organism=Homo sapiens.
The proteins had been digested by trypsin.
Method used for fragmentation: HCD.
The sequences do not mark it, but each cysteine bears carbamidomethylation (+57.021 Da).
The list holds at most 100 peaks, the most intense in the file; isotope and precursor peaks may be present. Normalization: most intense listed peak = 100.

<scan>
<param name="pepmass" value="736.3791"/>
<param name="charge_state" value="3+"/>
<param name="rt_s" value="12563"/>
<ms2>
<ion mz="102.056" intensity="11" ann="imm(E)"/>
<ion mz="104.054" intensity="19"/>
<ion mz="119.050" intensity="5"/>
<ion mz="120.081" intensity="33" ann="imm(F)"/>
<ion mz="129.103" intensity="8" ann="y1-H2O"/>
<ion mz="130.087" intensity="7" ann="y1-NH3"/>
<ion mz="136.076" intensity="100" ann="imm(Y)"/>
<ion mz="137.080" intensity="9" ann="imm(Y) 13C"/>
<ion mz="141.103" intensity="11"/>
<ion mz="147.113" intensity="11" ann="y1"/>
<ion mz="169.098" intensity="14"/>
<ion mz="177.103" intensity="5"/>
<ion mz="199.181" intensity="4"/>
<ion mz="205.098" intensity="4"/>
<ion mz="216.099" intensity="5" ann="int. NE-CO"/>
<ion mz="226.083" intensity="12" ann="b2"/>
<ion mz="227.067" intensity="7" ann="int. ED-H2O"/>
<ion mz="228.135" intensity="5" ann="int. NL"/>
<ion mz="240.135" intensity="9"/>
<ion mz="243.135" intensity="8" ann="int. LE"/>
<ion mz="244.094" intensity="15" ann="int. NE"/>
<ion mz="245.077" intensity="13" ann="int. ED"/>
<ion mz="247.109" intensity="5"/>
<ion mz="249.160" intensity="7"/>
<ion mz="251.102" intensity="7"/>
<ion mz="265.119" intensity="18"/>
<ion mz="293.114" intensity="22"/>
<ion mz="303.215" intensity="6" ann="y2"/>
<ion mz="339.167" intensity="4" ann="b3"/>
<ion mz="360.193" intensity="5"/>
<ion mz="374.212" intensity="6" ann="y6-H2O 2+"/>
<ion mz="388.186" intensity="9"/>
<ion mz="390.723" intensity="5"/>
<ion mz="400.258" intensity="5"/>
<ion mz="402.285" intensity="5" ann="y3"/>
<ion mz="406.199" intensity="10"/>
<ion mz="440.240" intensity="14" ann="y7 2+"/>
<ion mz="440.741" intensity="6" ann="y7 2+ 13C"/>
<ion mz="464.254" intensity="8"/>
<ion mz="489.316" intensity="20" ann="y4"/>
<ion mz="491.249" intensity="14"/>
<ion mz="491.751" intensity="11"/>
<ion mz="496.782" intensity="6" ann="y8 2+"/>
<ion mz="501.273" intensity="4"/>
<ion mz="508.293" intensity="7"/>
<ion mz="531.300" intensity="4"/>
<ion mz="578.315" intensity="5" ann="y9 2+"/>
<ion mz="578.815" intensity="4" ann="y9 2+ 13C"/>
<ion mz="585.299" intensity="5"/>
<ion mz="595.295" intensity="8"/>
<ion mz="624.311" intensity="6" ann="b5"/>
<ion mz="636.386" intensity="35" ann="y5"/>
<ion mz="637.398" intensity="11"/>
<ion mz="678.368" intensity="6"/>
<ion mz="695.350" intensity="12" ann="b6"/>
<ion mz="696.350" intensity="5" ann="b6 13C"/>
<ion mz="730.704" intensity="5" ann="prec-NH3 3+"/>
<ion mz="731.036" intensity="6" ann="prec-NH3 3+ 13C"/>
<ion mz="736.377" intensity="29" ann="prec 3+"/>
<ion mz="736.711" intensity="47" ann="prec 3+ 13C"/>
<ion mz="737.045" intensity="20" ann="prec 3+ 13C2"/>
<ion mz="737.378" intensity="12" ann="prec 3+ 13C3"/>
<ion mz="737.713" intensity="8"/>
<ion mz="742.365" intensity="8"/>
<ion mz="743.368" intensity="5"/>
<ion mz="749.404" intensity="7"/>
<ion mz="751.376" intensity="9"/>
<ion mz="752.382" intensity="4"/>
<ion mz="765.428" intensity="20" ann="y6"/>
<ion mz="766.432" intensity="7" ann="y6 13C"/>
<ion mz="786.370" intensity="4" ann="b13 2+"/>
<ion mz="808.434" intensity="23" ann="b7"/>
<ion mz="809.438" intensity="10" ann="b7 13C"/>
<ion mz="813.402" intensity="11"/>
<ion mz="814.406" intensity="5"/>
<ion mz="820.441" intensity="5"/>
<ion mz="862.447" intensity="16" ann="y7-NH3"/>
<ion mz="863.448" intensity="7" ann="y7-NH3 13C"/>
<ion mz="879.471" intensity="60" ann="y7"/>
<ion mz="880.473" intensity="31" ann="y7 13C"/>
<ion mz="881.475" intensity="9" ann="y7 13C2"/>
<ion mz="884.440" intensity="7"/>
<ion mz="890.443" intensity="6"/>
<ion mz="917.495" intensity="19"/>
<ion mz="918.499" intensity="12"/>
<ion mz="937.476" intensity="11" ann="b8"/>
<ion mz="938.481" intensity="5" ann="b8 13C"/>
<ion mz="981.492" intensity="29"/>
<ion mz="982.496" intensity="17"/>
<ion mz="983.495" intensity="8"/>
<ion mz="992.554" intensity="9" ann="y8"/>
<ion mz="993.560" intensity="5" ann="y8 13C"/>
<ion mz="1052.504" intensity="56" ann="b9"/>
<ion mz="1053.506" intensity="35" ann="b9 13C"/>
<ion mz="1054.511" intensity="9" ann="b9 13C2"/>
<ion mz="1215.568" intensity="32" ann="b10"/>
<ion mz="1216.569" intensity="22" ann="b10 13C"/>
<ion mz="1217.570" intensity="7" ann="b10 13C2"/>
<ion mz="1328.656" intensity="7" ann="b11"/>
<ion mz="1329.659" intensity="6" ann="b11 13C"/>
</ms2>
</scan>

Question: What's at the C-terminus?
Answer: K, that is, lysine.

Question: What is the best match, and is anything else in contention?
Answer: [Gln->pyro-Glu]-QNLERAIEDYINEFSVRK (99%)
Probably mixed in: EYIIEGFENMPAAFM[Oxidation]GMLK/3 at m/z 736.35, with b2 at 293.114; b3 at 406.199; y5 at 595.295; y6 at 742.365; y7 at 813.402; y8 at 884.440; y9 at 981.492